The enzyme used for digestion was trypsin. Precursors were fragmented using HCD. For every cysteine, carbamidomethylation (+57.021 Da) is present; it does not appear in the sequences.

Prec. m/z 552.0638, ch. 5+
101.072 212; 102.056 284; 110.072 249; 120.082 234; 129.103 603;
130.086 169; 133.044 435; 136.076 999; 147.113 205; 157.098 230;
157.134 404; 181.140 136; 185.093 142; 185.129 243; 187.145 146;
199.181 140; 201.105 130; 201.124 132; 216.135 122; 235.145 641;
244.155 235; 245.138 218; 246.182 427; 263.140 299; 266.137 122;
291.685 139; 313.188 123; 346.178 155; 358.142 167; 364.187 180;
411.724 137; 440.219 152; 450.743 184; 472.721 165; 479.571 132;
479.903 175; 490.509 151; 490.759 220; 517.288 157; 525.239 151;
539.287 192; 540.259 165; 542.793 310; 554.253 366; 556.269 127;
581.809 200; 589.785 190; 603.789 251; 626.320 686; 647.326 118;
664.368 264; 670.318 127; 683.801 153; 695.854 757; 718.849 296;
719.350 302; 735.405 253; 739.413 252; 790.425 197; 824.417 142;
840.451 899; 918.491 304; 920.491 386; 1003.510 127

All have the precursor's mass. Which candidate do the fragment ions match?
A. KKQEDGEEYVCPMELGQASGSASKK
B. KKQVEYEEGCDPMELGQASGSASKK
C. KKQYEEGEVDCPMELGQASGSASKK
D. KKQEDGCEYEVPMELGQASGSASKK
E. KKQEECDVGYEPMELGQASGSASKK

Answer A: KKQEDGEEYVCPMELGQASGSASKK. Tally of matched b and y ions: 13 for A, 10 for B, 11 for C, 10 for D and 10 for E.

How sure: confident
Annotated peaks:
| m/z | ion |
|---|---|
| 136.076 | imm. Y |
| 695.854 | y14++ |
| 129.103 | b2++ |
| 133.044 | imm. C(cam) |
| 920.491 | y10+ |
| 554.253 | b9++ |
| 102.056 | imm. E |
| 664.368 | y7+ |
| 735.405 | y8+ |
| 603.789 | b10++ |
| 101.072 | imm. Q |
| 147.113 | y1+ |
| 581.809 | y12++ |
| 130.086 | y1-NH3+ |
| 358.142 | internal PME |
| 472.721 | b8++ |
| 517.288 | y11++ |
| 683.801 | b11++ |
| 647.326 | y13++ |